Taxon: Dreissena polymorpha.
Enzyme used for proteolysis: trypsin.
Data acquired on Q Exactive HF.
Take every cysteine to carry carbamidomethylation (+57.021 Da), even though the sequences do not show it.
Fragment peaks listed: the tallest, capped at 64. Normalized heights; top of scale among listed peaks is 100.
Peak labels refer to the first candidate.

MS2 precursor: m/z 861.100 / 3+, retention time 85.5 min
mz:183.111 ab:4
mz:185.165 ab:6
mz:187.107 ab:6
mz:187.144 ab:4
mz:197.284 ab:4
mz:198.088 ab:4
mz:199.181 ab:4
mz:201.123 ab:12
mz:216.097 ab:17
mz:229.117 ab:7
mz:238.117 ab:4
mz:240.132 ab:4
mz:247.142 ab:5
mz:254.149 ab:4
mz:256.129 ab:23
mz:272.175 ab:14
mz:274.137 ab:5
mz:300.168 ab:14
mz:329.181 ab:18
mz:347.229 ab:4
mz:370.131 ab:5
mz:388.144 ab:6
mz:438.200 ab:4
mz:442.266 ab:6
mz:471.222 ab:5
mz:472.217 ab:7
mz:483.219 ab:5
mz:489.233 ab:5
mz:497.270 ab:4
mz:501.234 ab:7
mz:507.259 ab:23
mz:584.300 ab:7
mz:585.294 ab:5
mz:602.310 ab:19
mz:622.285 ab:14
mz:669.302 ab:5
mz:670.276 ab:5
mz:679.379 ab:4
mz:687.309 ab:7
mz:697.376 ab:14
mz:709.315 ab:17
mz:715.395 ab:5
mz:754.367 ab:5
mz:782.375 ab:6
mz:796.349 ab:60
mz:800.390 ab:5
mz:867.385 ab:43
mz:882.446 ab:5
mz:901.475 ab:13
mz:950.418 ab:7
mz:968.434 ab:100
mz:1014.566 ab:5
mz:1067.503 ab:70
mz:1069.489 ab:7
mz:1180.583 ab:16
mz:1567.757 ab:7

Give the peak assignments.
y3 347.229
y4 507.259
y5 622.285
y6 709.315
y7 796.349
y8 867.385
y9 968.434
y10 1067.503
y11 1180.583
b3 274.137
b5 489.233
b6 602.310
b7 715.395
b8 901.475
b9 1014.566
y9-H2O 950.418
b3-H2O 256.129
b5-H2O 471.222
b6-H2O 584.300
b6-NH3 585.294
b7-H2O 697.376
int. VT-H2O 183.111
int. SV 187.107
int. SQ-H2O 198.088
int. VT 201.123
int. SQ 216.097
int. LW-CO 272.175
int. LW 300.168
int. SQL 329.181
int. GDNT 388.144
int. SQLL 442.266
int. WLGD 472.217

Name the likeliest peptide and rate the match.
1. SSVSQLLWLGDNTLVTASSDCSIK (near certain)

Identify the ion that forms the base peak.
Peak at m/z 968.434, assigned y9: the last 9 residues (TASSDCSIK), charge 1+.